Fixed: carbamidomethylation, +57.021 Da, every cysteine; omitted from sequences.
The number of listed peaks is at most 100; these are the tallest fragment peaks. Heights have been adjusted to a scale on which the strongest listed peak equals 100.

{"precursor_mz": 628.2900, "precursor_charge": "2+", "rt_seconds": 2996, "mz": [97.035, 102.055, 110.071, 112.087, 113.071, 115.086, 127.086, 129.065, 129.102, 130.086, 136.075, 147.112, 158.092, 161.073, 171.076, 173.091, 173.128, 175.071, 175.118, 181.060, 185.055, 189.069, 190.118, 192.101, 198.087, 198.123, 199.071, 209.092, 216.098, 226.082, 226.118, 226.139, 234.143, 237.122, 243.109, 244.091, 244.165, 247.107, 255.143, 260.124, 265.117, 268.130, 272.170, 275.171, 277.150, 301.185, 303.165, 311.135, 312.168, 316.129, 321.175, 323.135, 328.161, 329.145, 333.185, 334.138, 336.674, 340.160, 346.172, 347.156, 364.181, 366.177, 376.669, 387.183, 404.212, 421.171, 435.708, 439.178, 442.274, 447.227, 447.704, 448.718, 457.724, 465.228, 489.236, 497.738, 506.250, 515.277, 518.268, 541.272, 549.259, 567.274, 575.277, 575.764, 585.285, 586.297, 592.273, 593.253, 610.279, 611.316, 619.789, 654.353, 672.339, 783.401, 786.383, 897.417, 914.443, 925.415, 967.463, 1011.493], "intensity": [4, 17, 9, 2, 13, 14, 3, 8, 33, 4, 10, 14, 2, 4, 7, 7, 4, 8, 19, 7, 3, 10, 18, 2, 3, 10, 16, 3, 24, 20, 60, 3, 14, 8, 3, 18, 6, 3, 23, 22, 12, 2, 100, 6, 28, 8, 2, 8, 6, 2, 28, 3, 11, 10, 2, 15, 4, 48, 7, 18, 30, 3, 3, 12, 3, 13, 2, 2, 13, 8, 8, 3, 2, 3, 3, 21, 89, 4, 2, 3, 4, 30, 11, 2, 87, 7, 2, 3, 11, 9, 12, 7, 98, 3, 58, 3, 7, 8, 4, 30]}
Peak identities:
* 175.12 = y1
* 333.19 = y3
* 447.23 = y4
* 518.27 = y5
* 672.34 = y7
* 336.67 = y7++
* 786.38 = y8
* 914.44 = y9
* 457.72 = y9++
* 1011.49 = y10
* 506.25 = y10++
* 244.09 = b2
* 158.09 = y1-NH3
* 328.16 = y7-NH3++
* 897.42 = y9-NH3
* 448.72 = y9-H2O++
* 497.74 = y10-NH3++
* 226.08 = b2-H2O
* 323.14 = b3-H2O
* 216.10 = a2
* 226.12 = int(PGA)
* 243.11 = int(GAN)
* 340.16 = int(PQN)
* 102.06 = immonium E
* 112.09 = immonium R-NH3
Sequences that fit:
1. NEPQNPGANSAR at M+1: probable
PTMs: none | Elemental formula: C49H79N19O20 | Theoretical neutral mass: 1253.5749 Da | Backbone bonds with an ion: 8 of 11 | Organism: Homo sapiens | Measured neutral mass: 1254.565 Da (M+1 peak)

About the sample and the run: Biological source: Homo sapiens. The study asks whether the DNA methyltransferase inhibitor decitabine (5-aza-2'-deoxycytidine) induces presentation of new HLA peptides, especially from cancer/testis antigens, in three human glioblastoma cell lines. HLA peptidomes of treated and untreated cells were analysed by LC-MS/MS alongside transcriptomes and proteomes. Sample conditions: material: glioblastoma cell line cells. Ion dissociation was performed by HCD.